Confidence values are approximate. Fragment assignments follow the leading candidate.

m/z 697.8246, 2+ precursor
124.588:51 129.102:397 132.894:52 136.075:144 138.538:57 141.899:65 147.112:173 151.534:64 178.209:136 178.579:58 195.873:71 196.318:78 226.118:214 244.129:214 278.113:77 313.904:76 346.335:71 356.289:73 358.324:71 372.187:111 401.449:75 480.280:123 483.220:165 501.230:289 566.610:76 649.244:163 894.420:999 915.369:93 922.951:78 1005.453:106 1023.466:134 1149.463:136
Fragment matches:
m/z 147.112: y1 +K
m/z 480.280: y4 +YAV
m/z 894.420: y8
m/z 1023.466: y9 +E
m/z 372.187: b4
m/z 501.230: b5 +E
m/z 915.369: b9
m/z 1149.463: b11 +YA
m/z 129.102: y1-18
m/z 1005.453: y9-18
m/z 483.220: b5-18
m/z 244.129: DK internal
m/z 649.244: PDSDYA internal
m/z 136.075: Y immonium
Possible peptides: {"GADKEPDSDYAVK": "very likely, 90%"}
Mods: none; Molecular formula: C59H91N15O24; Intensity explained: 69%; Bonds covered: 5 of 12; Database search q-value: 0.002; Protein match: YD repeat protein (Fjoh_2667, A5FDH9); Taxon: Flavobacterium johnsoniae; Specificity: one end was not made by the enzyme; Order taken from the database: G1-K4, P6-D9, Y10-A11

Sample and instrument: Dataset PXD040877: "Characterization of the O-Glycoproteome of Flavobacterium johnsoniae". The material is from Flavobacterium johnsoniae UW101. The sample: strain: UW101; extract: SDS-PAGE gel bands, trypsin digest. The enzyme used for digestion was trypsin. The instrument in this experiment was Orbitrap Fusion Lumos.